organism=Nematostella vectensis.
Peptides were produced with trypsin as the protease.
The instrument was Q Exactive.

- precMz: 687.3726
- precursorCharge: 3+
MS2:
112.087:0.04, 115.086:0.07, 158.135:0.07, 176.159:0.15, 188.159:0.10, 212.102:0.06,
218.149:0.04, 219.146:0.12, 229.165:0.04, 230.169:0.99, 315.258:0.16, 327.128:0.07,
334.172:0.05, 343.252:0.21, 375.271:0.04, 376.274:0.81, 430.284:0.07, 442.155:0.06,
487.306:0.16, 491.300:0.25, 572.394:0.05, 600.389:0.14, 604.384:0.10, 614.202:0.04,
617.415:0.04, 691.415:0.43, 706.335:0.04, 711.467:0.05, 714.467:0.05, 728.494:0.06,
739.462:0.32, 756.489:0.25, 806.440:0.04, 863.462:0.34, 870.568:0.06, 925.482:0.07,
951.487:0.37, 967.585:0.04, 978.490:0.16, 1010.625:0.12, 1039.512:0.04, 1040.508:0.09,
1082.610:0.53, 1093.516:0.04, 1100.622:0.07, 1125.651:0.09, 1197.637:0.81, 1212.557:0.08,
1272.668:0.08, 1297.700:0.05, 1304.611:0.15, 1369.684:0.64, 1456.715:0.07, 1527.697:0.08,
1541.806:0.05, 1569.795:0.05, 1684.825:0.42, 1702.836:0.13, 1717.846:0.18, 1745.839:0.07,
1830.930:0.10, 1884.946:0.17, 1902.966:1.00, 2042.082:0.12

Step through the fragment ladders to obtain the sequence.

The precursor m/z of 687.3726 at charge 3+ translates to a neutral mass of 2059.096 Da.

y ladder (C-terminus first), start = water + proton (19.018):
y1 376.274: +357.256 = K(+229.16)
y2 491.300: +115.026 = D
y3 604.384: +113.084 = L/I
y4 691.415: +87.031 = S
y5 806.440: +115.025 = D
y6 863.462: +57.022 = G
y7 978.490: +115.028 = D
y8 1093.516: +115.026 = D
y10 1304.611: +211.095 = a gap, perhaps N + P
y(n) 1717.846: +413.235 = a gap (residues unknown)
The whole peptide (MH+) lies 342.26 above the last y ion, matching L/I with the terminal +229.16

Beginning at a proton (1.007), read the b ions from the N-terminus:
b1 343.252: +342.245 = L/I with the terminal +229.16
b2 430.284: +87.032 = S
b3 487.306: +57.022 = G
b4 600.389: +113.083 = L/I
b5 756.489: +156.100 = R
b7 967.585: +211.096 = a gap, perhaps N + P
b8 1082.610: +115.025 = D
b9 1197.637: +115.027 = D
b11 1369.684: +172.047 = a gap, perhaps D + G
b12 1456.715: +87.031 = S
b13 1569.795: +113.080 = L/I
b14 1684.825: +115.030 = D
End of the b ladder to MH+ - H2O: 357.27 = K(+229.16)

Together the steps give [+229.1629]-LSGLR<gap 211.096>DDGDSLDK[+229.1629], with each open stretch written as its mass. Each L may be isoleucine.

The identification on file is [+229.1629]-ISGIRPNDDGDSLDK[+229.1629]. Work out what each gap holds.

- PN: calculated 211.096, observed 211.096
Calculated mass 2059.095 Da; observed 2059.096 Da.

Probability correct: 99%
Peak identities: 112.09: imm(R-17), 212.10: int. PN, 230.17: cleaved tag, 315.26: a1, 327.13: int. PND, 343.25: b1, 376.27: y1, 430.28: b2, 442.16: int. PNDD, 487.31: b3, 491.30: y2, 572.39: a4, 600.39: b4, 604.38: y3, 614.20: int. PNDDGD, 691.42: y4, 728.49: a5, 739.46: b5-17, 756.49: b5, 806.44: y5, 863.46: y6, 967.59: b7, 978.49: y7, 1082.61: b8, 1093.52: y8, 1197.64: b9, 1304.61: y10, 1369.68: b11, 1456.72: b12, 1541.81: a13, 1569.80: b13, 1684.83: b14, 1717.85: y14